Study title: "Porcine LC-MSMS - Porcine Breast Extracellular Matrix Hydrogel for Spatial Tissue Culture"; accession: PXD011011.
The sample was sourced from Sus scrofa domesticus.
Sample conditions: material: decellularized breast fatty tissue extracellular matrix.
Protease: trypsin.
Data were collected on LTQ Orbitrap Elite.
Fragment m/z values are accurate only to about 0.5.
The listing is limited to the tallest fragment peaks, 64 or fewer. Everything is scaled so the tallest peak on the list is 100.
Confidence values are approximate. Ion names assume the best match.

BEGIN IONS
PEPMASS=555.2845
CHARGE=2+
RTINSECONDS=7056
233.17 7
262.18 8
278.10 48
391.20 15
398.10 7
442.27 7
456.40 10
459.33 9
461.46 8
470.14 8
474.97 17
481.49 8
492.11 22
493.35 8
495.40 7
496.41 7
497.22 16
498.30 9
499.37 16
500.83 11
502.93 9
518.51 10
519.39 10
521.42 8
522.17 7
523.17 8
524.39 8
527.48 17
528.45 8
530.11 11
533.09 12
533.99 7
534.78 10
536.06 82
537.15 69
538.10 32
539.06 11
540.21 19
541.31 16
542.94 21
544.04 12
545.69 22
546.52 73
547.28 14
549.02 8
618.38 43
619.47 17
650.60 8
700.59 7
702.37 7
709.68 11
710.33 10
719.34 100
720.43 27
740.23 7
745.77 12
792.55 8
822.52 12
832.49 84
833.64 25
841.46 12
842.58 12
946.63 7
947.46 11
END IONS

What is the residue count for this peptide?
Residues: 9.

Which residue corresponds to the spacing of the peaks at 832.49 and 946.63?
The separation is 114.14, consistent with asparagine (N) at residue mass 114.04.

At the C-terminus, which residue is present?
K, that is, lysine.

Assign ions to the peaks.
262.18  y2
278.10  b2
391.20  b3
492.11  b4
546.52  p-H2O^2
618.38  y5
619.47  y5 isotope
702.37  y6-NH3
719.34  y6
720.43  y6 isotope
832.49  y7
833.64  y7 isotope
946.63  y8

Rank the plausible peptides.
YNITGWLDK, 99%

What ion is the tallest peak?
The ion y6 accounts for m/z 719.34: the last 6 residues (TGWLDK), charge 1+.

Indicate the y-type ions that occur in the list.
y2, y5, y6, y7 and y8.